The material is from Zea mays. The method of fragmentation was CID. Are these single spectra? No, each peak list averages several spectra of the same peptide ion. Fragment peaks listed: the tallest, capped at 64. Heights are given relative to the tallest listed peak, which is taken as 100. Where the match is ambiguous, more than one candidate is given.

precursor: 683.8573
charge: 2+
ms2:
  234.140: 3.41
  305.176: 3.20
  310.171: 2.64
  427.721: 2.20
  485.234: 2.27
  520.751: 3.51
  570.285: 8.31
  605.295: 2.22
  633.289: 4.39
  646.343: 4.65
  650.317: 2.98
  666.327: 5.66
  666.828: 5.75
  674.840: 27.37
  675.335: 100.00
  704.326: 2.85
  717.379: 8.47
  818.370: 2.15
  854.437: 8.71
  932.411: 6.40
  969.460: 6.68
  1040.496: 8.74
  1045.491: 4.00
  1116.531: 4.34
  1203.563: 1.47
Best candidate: QVVADHANNLASK, probability 99%
Modified residues: none
Matched intensity: 94%
Bonds covered: 8 of 12
Order taken from the database: Q1-V2, N8-L10, S12-K13
Matched peaks:
234.140: y2
305.176: y3
646.343: y6
717.379: y7
854.437: y8
427.721: y8++
969.460: y9
485.234: y9++
1040.496: y10
520.751: y10++
570.285: y11++
650.317: b6
310.171: b3-NH3
633.289: b6-NH3
704.326: b7-NH3
818.370: b8-NH3
932.411: b9-NH3
1045.491: b10-NH3
1116.531: b11-NH3
1203.563: b12-NH3
674.840: p-H2O++
675.335: p-NH3++